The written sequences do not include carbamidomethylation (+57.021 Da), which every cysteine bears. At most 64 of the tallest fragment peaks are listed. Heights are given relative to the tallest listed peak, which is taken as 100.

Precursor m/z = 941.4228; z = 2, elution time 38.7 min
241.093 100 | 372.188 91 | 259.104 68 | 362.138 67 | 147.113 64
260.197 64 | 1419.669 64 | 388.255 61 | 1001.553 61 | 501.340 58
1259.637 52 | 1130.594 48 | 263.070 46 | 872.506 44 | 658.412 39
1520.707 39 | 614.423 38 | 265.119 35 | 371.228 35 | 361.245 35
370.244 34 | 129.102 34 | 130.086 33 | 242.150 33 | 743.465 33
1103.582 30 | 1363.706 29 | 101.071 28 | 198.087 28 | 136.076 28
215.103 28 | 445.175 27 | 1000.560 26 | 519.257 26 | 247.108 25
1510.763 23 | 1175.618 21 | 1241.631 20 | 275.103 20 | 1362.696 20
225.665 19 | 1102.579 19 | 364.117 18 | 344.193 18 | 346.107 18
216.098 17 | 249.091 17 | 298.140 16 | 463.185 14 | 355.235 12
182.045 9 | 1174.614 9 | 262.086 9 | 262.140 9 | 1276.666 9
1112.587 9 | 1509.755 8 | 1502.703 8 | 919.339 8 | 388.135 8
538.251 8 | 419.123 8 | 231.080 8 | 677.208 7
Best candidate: VDM[+15.9949]TCEEEEELLQLK
Estimated probability: 99%
Modified residues: oxidation on M3
Elemental formula: C77H128N18O32S2
Error: -3.9 ppm
Intensity explained: 60%
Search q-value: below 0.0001
Species: Mus musculus
Ions assigned:
| m/z | ion |
|---|---|
| 362.138 | b3 |
| 147.113 | y1 |
| 260.197 | y2 |
| 1419.669 | y11 |
| 388.255 | y3 |
| 1001.553 | y8 |
| 501.340 | y4 |
| 1259.637 | y10 |
| 1130.594 | y9 |
| 263.070 | internal-DM[+15.9949] |
| 872.506 | y7 |
| 1520.707 | y12 |
| 614.423 | y5 |
| 371.228 | y3-NH3 |
| 370.244 | y3-H2O |
| 129.102 | y1-H2O |
| 130.086 | y1-NH3 |
| 242.150 | internal-LQ |
| 743.465 | y6 |
| 101.071 | immonium Q |
| 215.103 | b2 |
| 445.175 | b4-H2O |
| 1241.631 | y10-H2O |
| 364.117 | internal-DM[+15.9949]T |
| 346.107 | internal-DM[+15.9949]T-H2O |
| 249.091 | internal-M[+15.9949]T |
| 298.140 | b3-CH4SO |
| 463.185 | b4 |
| 355.235 | internal-LLQ |
| 262.086 | internal-TC |
| 1112.587 | y9-H2O |
| 1502.703 | y12-H2O |
| 388.135 | internal-EEE |
| 419.123 | internal-CEE |
| 231.080 | internal-M[+15.9949]T-H2O |

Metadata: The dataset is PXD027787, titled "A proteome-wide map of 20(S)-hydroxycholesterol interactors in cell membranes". Species of origin: Mus musculus. Recorded for this sample: strain: NIH3T3; material: cell lysate; extract: biotinylated 20(S)-hydroxycholesterol probe pulldown. Protease used: trypsin. Ion dissociation was performed by HCD.